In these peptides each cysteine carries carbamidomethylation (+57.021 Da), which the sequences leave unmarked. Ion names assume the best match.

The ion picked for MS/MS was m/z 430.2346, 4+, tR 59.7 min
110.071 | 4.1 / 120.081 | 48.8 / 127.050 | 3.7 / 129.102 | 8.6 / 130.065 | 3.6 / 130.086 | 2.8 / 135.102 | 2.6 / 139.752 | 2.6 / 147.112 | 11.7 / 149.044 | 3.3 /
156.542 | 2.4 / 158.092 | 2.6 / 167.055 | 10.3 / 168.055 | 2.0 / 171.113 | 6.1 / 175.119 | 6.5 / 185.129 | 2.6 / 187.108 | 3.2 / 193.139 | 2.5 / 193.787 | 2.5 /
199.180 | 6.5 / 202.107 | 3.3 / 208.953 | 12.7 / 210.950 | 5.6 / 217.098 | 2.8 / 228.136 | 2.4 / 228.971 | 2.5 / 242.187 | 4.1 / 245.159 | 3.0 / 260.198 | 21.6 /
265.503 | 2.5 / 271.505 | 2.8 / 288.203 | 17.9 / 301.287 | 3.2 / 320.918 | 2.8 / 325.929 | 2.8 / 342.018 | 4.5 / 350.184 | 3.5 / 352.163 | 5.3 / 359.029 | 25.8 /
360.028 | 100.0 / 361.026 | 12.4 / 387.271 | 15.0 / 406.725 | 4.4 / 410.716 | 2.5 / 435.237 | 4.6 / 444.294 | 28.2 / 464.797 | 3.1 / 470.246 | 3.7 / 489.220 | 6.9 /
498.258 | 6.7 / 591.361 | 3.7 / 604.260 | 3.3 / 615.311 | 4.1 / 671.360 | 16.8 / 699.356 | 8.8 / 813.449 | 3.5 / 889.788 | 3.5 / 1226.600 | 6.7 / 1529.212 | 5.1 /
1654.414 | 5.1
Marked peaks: [(110.071, "imm. H"), (120.081, "imm. F"), (158.092, "y1-NH3"), (175.119, "y1"), (187.108, "a2"), (288.203, "y2"), (350.184, "b6^2+"), (352.163, "b3"), (387.271, "y3"), (406.725, "b7^2+"), (435.237, "b8^2+"), (444.294, "y4"), (489.220, "b4"), (498.258, "b10-H2O^2+"), (591.361, "y5"), (671.360, "a6"), (699.356, "b6")]
Proposed peptide: DVHHPLLGSGNFGVIR (confidence 0.99)
Calculated monoisotopic mass: 1716.9060 Da
Intensity explained: 36%
Cleavages seen: 10 of 15
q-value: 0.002
From protein: Uncharacterized protein LOC100577847 isoform X1 (100577847, A0A7M7GBM8)
Residues: 208-223
Protein's organism: Apis mellifera
Measured neutral mass: 1716.909 Da
Order not shown by the fragments: D1-H3, P5-L6, S9-N11

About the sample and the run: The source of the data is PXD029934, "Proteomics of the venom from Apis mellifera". The sample derives from Apis mellifera. Conditions of this sample: material: crude venom. Enzyme: trypsin. Spectra from Q Exactive HF-X.